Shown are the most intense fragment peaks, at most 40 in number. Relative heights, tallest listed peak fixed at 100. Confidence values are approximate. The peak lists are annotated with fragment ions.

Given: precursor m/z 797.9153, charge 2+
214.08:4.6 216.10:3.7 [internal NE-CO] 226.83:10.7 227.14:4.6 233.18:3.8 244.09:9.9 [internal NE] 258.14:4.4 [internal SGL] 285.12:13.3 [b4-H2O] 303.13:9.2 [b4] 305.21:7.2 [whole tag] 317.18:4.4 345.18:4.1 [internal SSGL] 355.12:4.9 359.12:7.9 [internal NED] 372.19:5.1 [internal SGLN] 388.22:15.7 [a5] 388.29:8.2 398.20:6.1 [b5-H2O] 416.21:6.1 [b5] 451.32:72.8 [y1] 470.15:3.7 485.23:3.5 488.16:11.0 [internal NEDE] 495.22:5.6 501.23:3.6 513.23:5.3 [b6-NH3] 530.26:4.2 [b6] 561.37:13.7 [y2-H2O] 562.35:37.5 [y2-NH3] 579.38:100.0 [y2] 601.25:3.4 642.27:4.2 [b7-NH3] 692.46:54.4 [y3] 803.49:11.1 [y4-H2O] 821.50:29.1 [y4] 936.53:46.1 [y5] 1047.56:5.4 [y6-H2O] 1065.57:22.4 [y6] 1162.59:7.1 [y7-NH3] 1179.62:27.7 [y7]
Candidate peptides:
#1 ASSGLNEDEIQK(tmtpro): confident, 99%
Calculated mass: 1593.8171 Da
Precursor mass error: -0.6 ppm
Matched intensity: 90%
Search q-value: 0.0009
Residues whose order the peaks leave open: A1-G4

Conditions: Proteolysis: trypsin. Spectra from Orbitrap Fusion Lumos.